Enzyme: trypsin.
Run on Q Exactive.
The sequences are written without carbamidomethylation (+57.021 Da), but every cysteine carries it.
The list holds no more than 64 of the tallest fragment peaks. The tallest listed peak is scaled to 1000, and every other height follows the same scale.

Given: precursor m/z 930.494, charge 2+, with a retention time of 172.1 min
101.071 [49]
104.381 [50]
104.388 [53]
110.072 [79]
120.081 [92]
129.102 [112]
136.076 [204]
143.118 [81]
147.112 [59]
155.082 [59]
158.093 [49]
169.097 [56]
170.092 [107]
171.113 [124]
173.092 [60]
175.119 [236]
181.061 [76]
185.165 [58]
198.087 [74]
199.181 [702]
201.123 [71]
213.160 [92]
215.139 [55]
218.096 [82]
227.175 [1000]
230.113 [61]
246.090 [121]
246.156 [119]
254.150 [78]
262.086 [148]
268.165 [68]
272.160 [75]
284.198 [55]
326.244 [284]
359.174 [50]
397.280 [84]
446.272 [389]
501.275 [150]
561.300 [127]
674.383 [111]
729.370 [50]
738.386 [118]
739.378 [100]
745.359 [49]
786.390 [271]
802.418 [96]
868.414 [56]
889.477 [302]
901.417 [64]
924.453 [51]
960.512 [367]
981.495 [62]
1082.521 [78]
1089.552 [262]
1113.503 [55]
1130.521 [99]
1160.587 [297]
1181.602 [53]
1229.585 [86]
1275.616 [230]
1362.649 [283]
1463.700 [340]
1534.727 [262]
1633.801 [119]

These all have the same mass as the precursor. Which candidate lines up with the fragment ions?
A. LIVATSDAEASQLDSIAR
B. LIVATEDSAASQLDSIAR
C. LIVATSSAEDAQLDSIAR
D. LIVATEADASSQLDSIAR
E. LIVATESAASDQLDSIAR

Option A: LIVATSDAEASQLDSIAR. The b and y ion matches total 17 for A, 14 for B, 13 for C, 13 for D and 12 for E.

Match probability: 90%
Assignments:
b2	227.175
a2	199.181
y4	446.272
y9	960.512
y14	1463.700
y8	889.477
y11	1160.587
b3	326.244
y13	1362.649
y15	1534.727
y10	1089.552
y1	175.119
y12	1275.616
y5	561.300
int(VA)	171.113
y16	1633.801
y2	246.156
y6	674.383
int(IV)	213.160
b4	397.280
int(VA-CO)	143.118
int(VAT-H2O)	254.150
int(VAT)	272.160
int(SI)	201.123
int(AT)	173.092
int(AT-H2O)	155.082
int(IV-CO)	185.165
int(IVA)	284.198
y1-NH3	158.093
immonium Q	101.071